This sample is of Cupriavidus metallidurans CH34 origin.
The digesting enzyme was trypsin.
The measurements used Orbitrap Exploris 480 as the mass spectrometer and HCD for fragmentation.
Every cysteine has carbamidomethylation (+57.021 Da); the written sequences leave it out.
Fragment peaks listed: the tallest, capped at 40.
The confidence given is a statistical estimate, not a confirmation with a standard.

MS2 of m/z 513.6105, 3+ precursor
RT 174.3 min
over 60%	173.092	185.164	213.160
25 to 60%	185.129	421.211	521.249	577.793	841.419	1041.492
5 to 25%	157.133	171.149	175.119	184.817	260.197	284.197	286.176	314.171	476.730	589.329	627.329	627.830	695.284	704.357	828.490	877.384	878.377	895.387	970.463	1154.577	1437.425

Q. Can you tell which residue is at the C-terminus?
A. That is lysine (K).

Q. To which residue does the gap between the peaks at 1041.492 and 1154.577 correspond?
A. The step is 113.085; leucine or isoleucine (L/I) has residue mass 113.084 and matches it.

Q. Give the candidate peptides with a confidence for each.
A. TALVIAEHDNQSIK
Match confidence: 99%

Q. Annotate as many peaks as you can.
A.
int(AL-CO): 157.133
b2: 173.092
int(AL): 185.129
int(LV-CO): 185.164
int(LV): 213.160
y2: 260.197
int(ALV): 284.197
b3: 286.176
int(IAE): 314.171
y7²⁺: 421.211
y8-H2O²⁺: 476.730
y9²⁺: 521.249
y10²⁺: 577.793
y5: 589.329
y11²⁺: 627.329
y11²⁺ M+1: 627.830
y6: 704.357
y7: 841.419
y8: 970.463
y9: 1041.492
y10: 1154.577

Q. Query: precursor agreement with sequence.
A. The mass error is -0.2 ppm, as the calculated m/z is 513.6106.

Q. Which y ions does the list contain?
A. y2, y5, y6, y7, y8, y9, y10 and y11.

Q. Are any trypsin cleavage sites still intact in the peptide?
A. Zero missed sites.